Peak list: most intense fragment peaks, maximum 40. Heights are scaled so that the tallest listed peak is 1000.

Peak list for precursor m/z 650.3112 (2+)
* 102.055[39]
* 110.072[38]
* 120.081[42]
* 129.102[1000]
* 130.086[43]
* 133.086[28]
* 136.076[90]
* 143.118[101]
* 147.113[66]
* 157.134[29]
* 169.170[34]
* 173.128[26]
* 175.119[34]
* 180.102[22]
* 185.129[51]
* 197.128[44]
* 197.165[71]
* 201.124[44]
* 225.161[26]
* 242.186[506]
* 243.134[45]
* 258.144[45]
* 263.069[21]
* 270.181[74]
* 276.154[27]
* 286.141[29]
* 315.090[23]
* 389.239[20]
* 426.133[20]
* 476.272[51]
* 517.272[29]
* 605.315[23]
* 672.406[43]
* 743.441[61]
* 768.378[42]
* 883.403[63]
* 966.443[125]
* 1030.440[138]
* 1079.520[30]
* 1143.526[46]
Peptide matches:
1. [+57.0215]-VIM[+15.9949]DYESLEK: 85%
2. none of these: 15%
Mods: carbamidomethylation on the N-terminus and oxidation on M3
Precursor mass error: +1.1 ppm
Matched intensity: 79%
Bonds covered: 9 of 9
From protein: Purine nucleoside phosphorylase (PNP, P00491)
Position in protein: 245-254
Taxon: Homo sapiens
Measured neutral mass: 1298.608 Da
Residues the ladder does not order: none
Marked peaks:
* 102.055[39] imm E
* 110.072[38] none
* 120.081[42] none
* 129.102[1000] a1
* 130.086[43] y1-NH3
* 133.086[28] none
* 136.076[90] imm Y
* 143.118[101] none
* 147.113[66] y1
* 157.134[29] none
* 169.170[34] none
* 173.128[26] int(SL-CO)
* 175.119[34] none
* 180.102[22] none
* 185.129[51] none
* 197.128[44] none
* 197.165[71] none
* 201.124[44] int(SL)
* 225.161[26] none
* 242.186[506] a2
* 243.134[45] int(LE)
* 258.144[45] y2-H2O
* 263.069[21] int(M[+15.9949]D)
* 270.181[74] b2
* 276.154[27] y2
* 286.141[29] none
* 315.090[23] none
* 389.239[20] y3
* 426.133[20] int(M[+15.9949]DY)
* 476.272[51] y4
* 517.272[29] none
* 605.315[23] y5
* 672.406[43] none
* 743.441[61] none
* 768.378[42] y6
* 883.403[63] y7
* 966.443[125] y8-CH4SO
* 1030.440[138] y8
* 1079.520[30] y9-CH4SO
* 1143.526[46] y9

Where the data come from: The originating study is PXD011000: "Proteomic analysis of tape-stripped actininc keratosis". Sample origin: Homo sapiens. Recorded for this sample: material: skin stratum corneum (tape strip); clinical group: actinic keratosis lesion. Proteolytic enzyme: trypsin. These are HCD spectra acquired on Q Exactive.